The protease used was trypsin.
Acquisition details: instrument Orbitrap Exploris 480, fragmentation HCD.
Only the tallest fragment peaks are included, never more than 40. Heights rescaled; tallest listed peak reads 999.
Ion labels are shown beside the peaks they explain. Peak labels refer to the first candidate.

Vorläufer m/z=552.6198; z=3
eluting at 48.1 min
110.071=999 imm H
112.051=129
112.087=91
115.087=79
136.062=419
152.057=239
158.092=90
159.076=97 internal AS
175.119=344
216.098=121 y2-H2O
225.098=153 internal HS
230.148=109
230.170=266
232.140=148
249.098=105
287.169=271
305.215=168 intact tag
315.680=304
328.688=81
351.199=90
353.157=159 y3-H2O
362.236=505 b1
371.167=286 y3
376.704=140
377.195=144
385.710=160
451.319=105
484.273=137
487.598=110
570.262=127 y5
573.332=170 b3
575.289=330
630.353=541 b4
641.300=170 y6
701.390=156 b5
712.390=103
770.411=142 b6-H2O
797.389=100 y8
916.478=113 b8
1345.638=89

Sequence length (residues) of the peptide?
Its length is 15 residues.

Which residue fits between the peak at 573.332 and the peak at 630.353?
A difference of 57.021 is observed; it matches glycine (G), residue mass 57.021.

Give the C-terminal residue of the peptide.
The residue is glutamine (Q).

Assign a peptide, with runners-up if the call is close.
(tmtpro)-GPNGASAGVAAQHSQ
How sure: confident, 99%

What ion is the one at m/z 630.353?
At m/z 630.353: b4, corresponding to the first 4 residues (GPNG), charge 1+.

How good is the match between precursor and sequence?
From the calculated m/z, 552.6189, an error of +1.7 ppm follows.

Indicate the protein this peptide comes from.
Pyruvate dehydrogenase E1 component subunit beta, mitochondrial (PDHB, P11177), residues 146 to 160.

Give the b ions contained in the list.
b1, b3, b4, b5 and b8.